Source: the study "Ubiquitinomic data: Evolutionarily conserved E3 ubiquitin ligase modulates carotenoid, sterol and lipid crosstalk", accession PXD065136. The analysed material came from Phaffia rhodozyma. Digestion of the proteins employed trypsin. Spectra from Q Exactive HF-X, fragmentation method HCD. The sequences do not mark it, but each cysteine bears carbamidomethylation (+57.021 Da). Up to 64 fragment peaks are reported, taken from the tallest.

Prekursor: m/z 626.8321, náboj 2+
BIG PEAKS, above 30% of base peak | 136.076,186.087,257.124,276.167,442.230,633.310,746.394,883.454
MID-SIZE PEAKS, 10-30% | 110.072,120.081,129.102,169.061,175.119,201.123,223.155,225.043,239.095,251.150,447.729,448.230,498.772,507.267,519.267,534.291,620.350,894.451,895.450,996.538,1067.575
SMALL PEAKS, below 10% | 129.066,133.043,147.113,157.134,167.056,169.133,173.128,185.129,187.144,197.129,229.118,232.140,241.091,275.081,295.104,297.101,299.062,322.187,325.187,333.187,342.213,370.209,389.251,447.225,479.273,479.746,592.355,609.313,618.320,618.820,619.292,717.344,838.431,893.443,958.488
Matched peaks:
175.12,y1 +R
232.14,y2 +G
333.19,y3 +T
519.27,y4 +W
633.31,y5 +N
746.39,y6 +I
883.45,y7 +H
442.23,y7^2
996.54,y8 +I
498.77,y8^2
1067.58,y9 +A
534.29,y9^2
186.09,b2 +GQ
257.12,b3 +A
370.21,b4 +I
507.27,b5 +H
620.35,b6 +I
169.06,b2-17
342.21,a4
479.27,a5
592.36,a6
618.32,parent-17^2
157.13,int. AI-28
185.13,int. AI
223.16,int. IH-28
251.15,int. IH
322.19,int. AIH
110.07,H immonium
618.82,parent-17^2 iso1
Interpretation: GQAIHINWTGR
Conf.: secure, 99%
Monoisotopic mass: 1251.6473 Da
Intensity explained: 67%
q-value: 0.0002
Source protein: 6-phosphogluconate dehydrogenase, decarboxylating (A0A0F7SL06)
Protein positions: 471-481
Species: Phaffia rhodozyma
Residues the ladder does not order: G1-Q2